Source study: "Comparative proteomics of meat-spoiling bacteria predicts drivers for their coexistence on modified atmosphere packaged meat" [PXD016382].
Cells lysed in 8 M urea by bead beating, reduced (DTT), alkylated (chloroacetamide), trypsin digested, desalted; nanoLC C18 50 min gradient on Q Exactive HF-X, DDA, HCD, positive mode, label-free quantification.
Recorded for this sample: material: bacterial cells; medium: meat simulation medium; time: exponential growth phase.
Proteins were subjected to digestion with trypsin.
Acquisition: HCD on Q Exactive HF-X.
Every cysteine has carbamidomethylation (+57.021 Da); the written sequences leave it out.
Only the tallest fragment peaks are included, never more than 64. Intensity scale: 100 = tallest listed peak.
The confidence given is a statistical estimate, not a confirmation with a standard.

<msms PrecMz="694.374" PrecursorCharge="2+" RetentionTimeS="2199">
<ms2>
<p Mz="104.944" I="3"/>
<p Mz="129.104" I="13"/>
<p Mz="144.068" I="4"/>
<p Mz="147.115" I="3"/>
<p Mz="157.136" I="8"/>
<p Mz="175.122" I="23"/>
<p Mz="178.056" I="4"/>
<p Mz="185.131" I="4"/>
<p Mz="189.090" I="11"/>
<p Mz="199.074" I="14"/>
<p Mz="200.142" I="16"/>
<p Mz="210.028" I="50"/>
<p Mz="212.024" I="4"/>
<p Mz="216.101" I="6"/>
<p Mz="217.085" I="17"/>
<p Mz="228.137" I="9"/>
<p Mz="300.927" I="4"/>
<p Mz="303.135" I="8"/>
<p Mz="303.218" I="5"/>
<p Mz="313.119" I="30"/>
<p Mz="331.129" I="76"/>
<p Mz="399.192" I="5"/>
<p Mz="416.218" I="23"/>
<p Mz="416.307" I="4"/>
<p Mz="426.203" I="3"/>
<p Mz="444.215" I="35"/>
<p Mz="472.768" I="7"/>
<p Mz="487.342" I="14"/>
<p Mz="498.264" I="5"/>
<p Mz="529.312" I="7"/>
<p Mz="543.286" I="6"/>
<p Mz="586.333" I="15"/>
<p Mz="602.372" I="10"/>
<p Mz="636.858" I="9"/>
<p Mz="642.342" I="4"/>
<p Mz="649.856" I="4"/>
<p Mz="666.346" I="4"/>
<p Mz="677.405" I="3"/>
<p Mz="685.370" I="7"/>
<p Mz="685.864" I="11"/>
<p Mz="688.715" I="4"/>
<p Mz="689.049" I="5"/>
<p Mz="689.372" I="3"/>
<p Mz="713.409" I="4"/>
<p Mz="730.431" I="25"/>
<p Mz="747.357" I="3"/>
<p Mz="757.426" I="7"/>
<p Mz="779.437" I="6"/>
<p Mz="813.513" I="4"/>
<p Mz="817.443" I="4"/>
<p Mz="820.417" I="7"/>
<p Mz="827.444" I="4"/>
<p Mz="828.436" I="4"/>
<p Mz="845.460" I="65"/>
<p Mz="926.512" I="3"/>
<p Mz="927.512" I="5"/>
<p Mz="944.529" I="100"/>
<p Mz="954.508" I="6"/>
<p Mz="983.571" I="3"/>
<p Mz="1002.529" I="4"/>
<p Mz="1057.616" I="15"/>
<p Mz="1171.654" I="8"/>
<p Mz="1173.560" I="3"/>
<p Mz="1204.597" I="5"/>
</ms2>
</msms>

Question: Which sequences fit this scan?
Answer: DTNIVDQDALKR (0.99)

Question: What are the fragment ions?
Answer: int. AL-CO = 157.136; y1 = 175.122; int. AL = 185.131; a2 = 189.090; b2-H2O = 199.074; int. NI-CO = 200.142; int. TN = 216.101; b2 = 217.085; int. NI = 228.137; a3 = 303.135; y2 = 303.218; b3-H2O = 313.119; b3 = 331.129; a4 = 416.218; y3 = 416.307; b4-H2O = 426.203; b4 = 444.215; y8^2 = 472.768; y4 = 487.342; y9^2 = 529.312; b5 = 543.286; y10^2 = 586.333; y5 = 602.372; y11^2 = 636.858; precursor-H2O^2 = 685.370; precursor-NH3^2 = 685.864; y6-NH3 = 713.409; y6 = 730.431; y7-H2O = 827.444; y7-NH3 = 828.436; y7 = 845.460; y8-H2O = 926.512; y8 = 944.529; y9 = 1057.616; y10 = 1171.654

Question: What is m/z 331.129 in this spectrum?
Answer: The ion at m/z 331.129 is b3, corresponding to the first 3 residues (DTN), charge 1+.